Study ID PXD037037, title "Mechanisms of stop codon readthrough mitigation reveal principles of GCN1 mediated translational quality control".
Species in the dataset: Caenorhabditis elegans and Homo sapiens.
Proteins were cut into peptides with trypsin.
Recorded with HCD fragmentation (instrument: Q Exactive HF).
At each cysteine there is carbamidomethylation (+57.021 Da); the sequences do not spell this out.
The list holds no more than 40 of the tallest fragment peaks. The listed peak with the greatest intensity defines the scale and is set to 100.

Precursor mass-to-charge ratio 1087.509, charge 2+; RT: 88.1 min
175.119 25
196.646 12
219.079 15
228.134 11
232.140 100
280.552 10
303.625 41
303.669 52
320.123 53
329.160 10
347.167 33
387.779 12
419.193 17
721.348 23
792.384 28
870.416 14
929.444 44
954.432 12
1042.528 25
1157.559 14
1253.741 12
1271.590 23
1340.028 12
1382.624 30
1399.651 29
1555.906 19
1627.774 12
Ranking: {"DGFVQDIQNDIHASSSLN[Deamidated]GR": "99%"}
Mods: deamidation on N18
Formula: C90H140N28O35
Calculated monoisotopic mass: 2173.0036 Da
Backbone bonds with an ion: 13 of 19
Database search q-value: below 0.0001
Observed mass: 2173.003 Da
Annotated peaks: 175.119 [y1] | 232.140 [y2] | 347.167 [y3] | 721.348 [y7] | 792.384 [y8] | 929.444 [y9] | 1042.528 [y10] | 1157.559 [y11] | 1271.590 [y12] | 1399.651 [y13] | 1627.774 [y15] | 320.123 [b3] | 419.193 [b4] | 1382.624 [b12] | 228.134 [VQ internal]